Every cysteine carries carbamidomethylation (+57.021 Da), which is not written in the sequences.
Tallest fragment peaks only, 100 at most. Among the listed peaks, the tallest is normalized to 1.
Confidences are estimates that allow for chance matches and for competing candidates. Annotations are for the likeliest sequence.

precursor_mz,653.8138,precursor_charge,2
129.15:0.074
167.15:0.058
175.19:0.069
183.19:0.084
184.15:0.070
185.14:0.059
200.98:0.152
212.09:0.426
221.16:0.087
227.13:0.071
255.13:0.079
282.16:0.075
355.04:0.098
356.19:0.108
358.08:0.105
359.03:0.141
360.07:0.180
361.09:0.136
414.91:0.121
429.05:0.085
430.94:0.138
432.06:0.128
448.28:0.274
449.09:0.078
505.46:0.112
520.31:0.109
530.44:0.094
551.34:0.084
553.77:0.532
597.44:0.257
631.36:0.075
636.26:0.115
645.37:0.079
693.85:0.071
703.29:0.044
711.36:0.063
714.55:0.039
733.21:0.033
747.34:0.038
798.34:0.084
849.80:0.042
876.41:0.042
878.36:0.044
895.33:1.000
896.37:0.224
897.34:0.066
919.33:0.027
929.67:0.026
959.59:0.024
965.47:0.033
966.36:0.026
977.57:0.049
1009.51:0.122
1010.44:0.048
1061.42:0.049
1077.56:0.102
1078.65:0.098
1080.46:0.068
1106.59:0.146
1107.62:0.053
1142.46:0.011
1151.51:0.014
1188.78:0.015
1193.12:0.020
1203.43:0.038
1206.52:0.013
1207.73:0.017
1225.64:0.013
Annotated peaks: {"175.19": "y1", "551.34": "y5", "711.36": "y6", "356.19": "y6++", "798.34": "y7", "895.33": "y8", "448.28": "y8++", "1009.51": "y9", "505.46": "y9++", "1106.59": "y10", "553.77": "y10++", "597.44": "y11++", "200.98": "b2", "878.36": "y8-NH3", "183.19": "b2-H2O", "896.37": "y8 M+1", "1010.44": "y9 M+1", "1107.62": "y10 M+1"}
Best match: ISPNPSCTAFGR
Match probability: 0.99
Alternative assignments: none close
Calculated mass: 1305.6136 Da
Precursor error: -0.4 ppm
Explained intensity: 48%
Bond coverage: 8 of 11
From protein: WD repeat-containing protein 75 (wdr75, Q7ZVR1)
Residues: 157-168
Taxon: Danio rerio
Observed mass: 1305.613 Da
Order not shown by the fragments: T8-G11

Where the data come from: This sample is of Danio rerio origin. The digest was prepared with trypsin. Spectra were acquired by HCD fragmentation; the instrument was LTQ Orbitrap. Fragment masses are of low resolution, good to about 0.5 m/z.